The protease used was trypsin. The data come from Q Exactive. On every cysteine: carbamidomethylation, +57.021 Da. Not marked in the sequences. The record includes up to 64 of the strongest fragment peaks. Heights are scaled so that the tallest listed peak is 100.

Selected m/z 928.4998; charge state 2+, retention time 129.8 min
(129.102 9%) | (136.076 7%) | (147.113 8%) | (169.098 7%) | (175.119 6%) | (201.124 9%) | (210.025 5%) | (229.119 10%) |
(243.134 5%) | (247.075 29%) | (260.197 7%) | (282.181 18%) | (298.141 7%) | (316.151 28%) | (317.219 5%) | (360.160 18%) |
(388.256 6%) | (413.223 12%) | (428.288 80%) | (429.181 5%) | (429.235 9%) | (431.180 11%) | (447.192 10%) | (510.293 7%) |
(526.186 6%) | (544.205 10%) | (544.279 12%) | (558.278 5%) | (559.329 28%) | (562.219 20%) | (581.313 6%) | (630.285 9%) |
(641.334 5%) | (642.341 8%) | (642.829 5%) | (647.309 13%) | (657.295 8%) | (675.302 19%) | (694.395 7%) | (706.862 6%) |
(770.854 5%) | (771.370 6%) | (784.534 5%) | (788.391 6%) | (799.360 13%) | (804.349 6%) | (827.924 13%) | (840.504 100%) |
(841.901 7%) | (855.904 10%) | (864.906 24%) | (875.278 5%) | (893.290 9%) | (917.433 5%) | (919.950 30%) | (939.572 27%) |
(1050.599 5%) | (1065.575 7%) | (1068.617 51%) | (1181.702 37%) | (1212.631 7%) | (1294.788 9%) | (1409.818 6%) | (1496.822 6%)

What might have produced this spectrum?
MDLSDLIEVPAIMPALK 0.99

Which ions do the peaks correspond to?
147.113 [y1], 260.197 [y2], 428.288 [y4], 559.329 [y5], 840.504 [y8], 939.572 [y9], 1068.617 [y10], 1181.702 [y11], 1294.788 [y12], 1409.818 [y13], 247.075 [b2], 360.160 [b3], 447.192 [b4], 562.219 [b5], 675.302 [b6], 788.391 [b7], 917.433 [b8], 129.102 [y1-H2O], 1050.599 [y10-H2O], 429.181 [b4-H2O], 544.205 [b5-H2O], 657.295 [b6-H2O], 647.309 [a6], 169.098 [int PA], 201.124 [int LS], 229.119 [int DL], 243.134 [int IE], 282.181 [int PAI], 298.141 [int DLS-H2O], 316.151 [int DLS], 413.223 [int PAIM], 429.235 [int LSDL], 431.180 [int DLSD], 581.313 [int PAIMPA]

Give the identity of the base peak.
It is y8 at m/z 840.504: the last 8 residues (PAIMPALK), charge 1+.

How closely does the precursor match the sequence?
Calculated m/z 928.4990 implies an error of +0.8 ppm.

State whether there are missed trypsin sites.
No.

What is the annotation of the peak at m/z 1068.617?
What appears at m/z 1068.617 is y10, namely the last 10 residues (EVPAIMPALK), charge 1+.